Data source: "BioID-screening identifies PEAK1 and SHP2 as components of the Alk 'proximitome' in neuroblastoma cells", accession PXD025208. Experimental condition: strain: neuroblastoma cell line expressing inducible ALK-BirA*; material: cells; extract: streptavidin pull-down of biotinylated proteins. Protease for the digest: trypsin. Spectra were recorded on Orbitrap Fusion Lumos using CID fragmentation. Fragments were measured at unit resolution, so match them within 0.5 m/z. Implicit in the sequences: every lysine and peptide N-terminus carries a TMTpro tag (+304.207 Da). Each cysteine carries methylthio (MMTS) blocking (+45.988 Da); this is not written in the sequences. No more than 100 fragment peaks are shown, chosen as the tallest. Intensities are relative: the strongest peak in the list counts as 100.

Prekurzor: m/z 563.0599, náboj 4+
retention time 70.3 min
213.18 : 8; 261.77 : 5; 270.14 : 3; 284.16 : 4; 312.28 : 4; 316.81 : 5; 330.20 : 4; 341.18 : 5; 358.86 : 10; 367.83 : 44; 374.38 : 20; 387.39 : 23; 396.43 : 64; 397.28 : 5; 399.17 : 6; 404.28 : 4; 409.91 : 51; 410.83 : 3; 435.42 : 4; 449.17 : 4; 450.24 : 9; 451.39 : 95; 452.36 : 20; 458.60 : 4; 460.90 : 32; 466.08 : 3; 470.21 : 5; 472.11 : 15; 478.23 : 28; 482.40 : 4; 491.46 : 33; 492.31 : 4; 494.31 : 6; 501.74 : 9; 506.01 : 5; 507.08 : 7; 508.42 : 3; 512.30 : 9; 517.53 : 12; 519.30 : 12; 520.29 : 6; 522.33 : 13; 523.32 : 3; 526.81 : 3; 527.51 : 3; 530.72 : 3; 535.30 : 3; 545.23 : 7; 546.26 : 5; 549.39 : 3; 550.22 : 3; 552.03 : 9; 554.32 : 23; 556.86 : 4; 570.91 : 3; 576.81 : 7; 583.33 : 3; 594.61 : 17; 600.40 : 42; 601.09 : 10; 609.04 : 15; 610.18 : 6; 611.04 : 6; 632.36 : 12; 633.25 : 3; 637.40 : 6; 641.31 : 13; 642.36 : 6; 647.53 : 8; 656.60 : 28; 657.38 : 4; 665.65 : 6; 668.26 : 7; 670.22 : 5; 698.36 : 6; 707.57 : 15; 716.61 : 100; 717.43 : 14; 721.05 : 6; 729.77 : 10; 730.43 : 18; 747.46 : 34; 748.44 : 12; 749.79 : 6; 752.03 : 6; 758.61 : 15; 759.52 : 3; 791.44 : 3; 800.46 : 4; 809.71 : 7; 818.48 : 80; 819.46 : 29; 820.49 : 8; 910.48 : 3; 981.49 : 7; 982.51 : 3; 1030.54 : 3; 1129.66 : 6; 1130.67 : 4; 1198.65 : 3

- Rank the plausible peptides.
  VDIDAPDVSIEGPDAK
Posterior probability: 0.99

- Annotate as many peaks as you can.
  - y4++, 367.83
- b4++, 374.38
- y5++, 396.43
- b1, 404.28
- b5++, 409.91
- y1, 451.39
- y1 13C, 452.36
- y6++, 460.90
- a2, 491.46
- y7++, 517.53
- b2, 519.30
- y2, 522.33
- y2 13C, 523.32
- y8-H2O++, 552.03
- b9++, 609.04
- b3, 632.36
- b3 13C, 633.25
- y3, 637.40
- b10-H2O++, 656.60
- y11-H2O++, 707.57
- y11++, 716.61
- b11++, 729.77
- b4, 747.46
- b4 13C, 748.44
- y12++, 752.03
- b12++, 758.61
- y5, 791.44
- b5, 818.48
- b5 13C, 819.46
- b7, 1030.54
- b8, 1129.66
- b8 13C, 1130.67

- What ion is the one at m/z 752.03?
  m/z 752.03 represents y12++, namely the last 12 residues (APDVSIEGPDAK), charge 2+.

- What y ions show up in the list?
  y1, y2, y3, y4, y5, y6, y7, y11 and y12.